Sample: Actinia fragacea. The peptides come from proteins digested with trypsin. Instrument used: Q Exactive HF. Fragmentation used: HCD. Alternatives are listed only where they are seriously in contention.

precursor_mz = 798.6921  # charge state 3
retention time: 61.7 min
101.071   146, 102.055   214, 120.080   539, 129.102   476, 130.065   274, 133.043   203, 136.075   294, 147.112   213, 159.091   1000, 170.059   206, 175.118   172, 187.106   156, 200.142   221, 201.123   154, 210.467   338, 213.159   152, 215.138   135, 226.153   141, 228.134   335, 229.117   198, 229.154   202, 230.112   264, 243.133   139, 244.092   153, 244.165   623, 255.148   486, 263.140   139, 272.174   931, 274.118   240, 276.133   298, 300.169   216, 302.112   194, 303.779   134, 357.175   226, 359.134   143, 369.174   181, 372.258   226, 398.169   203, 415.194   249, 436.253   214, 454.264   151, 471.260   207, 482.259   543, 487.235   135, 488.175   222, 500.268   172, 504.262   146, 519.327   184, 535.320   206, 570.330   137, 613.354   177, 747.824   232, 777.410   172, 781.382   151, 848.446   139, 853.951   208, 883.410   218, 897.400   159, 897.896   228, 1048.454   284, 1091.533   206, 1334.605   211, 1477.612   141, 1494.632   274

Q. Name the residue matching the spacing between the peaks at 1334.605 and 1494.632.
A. The step is 160.027; cysteine (C) with carbamidomethylation has residue mass 160.031 and matches it.

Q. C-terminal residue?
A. Lysine, written K.

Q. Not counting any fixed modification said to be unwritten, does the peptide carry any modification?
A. Yes. On the peptide: carbamidomethylation on C8.

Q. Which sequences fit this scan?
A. WLDWGEIC[+57.0215]NEENAEEFKPK (0.99)

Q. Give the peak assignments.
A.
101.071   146 ?, 102.055   214 imm E, 120.080   539 imm F, 129.102   476 y1-H2O, 130.065   274 ?, 133.043   203 imm C(cam), 136.075   294 ?, 147.112   213 y1, 159.091   1000 imm W, 170.059   206 ?, 175.118   172 ?, 187.106   156 ?, 200.142   221 ?, 201.123   154 ?, 210.467   338 ?, 213.159   152 ?, 215.138   135 ?, 226.153   141 y2-H2O, 228.134   335 ?, 229.117   198 ?, 229.154   202 ?, 230.112   264 ?, 243.133   139 ?, 244.092   153 ?, 244.165   623 y2, 255.148   486 ?, 263.140   139 ?, 272.174   931 a2, 274.118   240 ?, 276.133   298 ?, 300.169   216 b2, 302.112   194 ?, 303.779   134 ?, 357.175   226 ?, 359.134   143 int. DWG, 369.174   181 ?, 372.258   226 y3, 398.169   203 ?, 415.194   249 b3, 436.253   214 ?, 454.264   151 ?, 471.260   207 ?, 482.259   543 ?, 487.235   135 ?, 488.175   222 int. DWGE, 500.268   172 ?, 504.262   146 ?, 519.327   184 y4, 535.320   206 ?, 570.330   137 ?, 613.354   177 ?, 747.824   232 y12²⁺, 777.410   172 y6, 781.382   151 ?, 848.446   139 y7, 853.951   208 ?, 883.410   218 ?, 897.400   159 y15²⁺, 897.896   228 y15²⁺ 13C, 1048.454   284 ?, 1091.533   206 y9, 1334.605   211 y11, 1477.612   141 y12-NH3, 1494.632   274 y12

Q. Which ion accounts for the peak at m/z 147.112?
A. The annotation at m/z 147.112 is y1, which stands for the last residue (K), charge 1+.

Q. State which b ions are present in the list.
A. b2 and b3.

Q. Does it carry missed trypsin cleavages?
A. Missed cleavages: none.